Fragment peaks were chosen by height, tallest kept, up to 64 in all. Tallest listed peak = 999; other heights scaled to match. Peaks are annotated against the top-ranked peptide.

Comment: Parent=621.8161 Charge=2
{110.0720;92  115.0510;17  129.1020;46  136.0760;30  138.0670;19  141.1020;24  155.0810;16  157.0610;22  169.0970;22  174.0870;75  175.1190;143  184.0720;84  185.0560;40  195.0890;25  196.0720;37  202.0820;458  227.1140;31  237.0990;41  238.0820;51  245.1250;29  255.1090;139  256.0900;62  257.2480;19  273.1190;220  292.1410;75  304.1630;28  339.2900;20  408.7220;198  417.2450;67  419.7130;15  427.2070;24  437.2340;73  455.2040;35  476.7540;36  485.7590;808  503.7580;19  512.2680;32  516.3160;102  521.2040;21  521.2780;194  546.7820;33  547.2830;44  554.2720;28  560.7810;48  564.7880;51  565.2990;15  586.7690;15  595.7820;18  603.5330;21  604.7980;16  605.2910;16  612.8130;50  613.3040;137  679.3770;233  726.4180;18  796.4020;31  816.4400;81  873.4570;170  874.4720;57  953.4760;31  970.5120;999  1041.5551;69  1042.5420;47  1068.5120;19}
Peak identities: y8 = 970.5120, y8^2 = 485.7590, b2 = 202.0820, y5 = 679.3770, b3 = 273.1190, y6^2 = 408.7220, y9^2 = 521.2780, y7 = 873.4570, y1 = 175.1190, b3-H2O = 255.1090, precursor-NH3^2 = 613.3040, y4 = 516.3160, H immonium = 110.0720, b2-H2O = 184.0720, y6 = 816.4400, a2 = 174.0870, int(PGH) = 292.1410, y7^2 = 437.2340, y9 = 1041.5551, y3 = 417.2450, b3-NH3 = 256.0900, y10^2 = 564.7880, precursor-H2O^2 = 612.8130, b2-NH3 = 185.0560, y8-H2O^2 = 476.7540, int(PGHY) = 455.2040, y9-H2O^2 = 512.2680, y8-NH3 = 953.4760, Y immonium = 136.0760, a3 = 245.1250, int(PGHYV) = 554.2720, y2 = 304.1630, int(GH) = 195.0890, int(AP-CO) = 141.1020, int(AP) = 169.0970, b10 = 1068.5120, int(PG) = 155.0810
Candidates:
#1 NSAPGHYVIER (0.99)
Chemical formula: C54H83N17O17
Precursor mass error: +1.9 ppm
Bonds covered: 10 of 10
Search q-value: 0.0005
Species: Burkholderia thailandensis
Precursor neutral mass: 1241.618 Da

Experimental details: Species in the dataset: Homo sapiens and Burkholderia thailandensis. Click reaction with biotin-alkyne and streptavidin enrichment; short SDS-PAGE lane cut into 10 bands, in-gel trypsin digestion; nanoLC C18 coupled to Q Exactive, data-dependent top-15, label-free spectral counting. Sample conditions: extract: total lysate (input); fraction: gel band 9. Protein cleavage by trypsin. Data acquired on Q Exactive.